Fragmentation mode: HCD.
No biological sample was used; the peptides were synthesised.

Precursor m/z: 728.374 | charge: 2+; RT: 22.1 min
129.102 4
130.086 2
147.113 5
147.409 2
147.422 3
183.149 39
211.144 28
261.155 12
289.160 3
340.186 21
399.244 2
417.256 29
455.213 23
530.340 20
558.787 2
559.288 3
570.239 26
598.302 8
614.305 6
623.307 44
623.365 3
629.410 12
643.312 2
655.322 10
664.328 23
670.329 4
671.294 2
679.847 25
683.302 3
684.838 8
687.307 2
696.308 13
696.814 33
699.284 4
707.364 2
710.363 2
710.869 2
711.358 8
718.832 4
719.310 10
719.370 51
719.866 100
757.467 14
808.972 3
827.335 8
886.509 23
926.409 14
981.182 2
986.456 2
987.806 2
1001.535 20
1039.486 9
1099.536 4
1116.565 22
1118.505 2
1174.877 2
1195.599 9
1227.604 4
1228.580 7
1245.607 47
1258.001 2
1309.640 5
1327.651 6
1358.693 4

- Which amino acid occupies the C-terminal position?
  Lysine [K].

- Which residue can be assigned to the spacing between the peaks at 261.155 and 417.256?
  The peaks are 156.101 apart, matching arginine (R) with residue mass 156.101.

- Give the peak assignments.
  y1 (147.113) | y2 (261.155) | y3 (417.256) | y4 (530.340) | y5 (629.410) | y6 (757.467) | y7 (886.509) | y8 (1001.535) | y9 (1116.565) | y9^2 (558.787) | y10 (1245.607) | y10^2 (623.307) | y11 (1358.693) | y11^2 (679.847) | b2 (211.144) | b3 (340.186) | b4 (455.213) | b5 (570.239) | b6 (699.284) | b7 (827.335) | b8 (926.409) | b9 (1039.486) | b10 (1195.599) | b10^2 (598.302) | b11 (1309.640) | b11^2 (655.322) | y1-H2O (129.102) | y1-NH3 (130.086) | y3-H2O (399.244) | y9-NH3 (1099.536) | y10-H2O (1227.604) | y10-NH3 (1228.580) | y10-H2O^2 (614.305) | a2 (183.149) | precursor-H2O^2 (719.370) | precursor-NH3^2 (719.866) | y9^2 iso1 (559.288)

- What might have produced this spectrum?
  PIEDDEQVIRNK
Confidence: 0.99
Next best: none

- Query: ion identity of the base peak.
  m/z 719.866 is assigned as precursor-NH3^2, that is, the whole peptide after loss of ammonia.

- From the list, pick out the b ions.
  b2, b3, b4, b5, b6, b7, b8, b9, b10 and b11.

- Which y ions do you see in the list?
  y1, y2, y3, y4, y5, y6, y7, y8, y9, y10 and y11.

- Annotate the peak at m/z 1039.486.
  The signal at m/z 1039.486 corresponds to b9, namely the first 9 residues (PIEDDEQVI), charge 1+.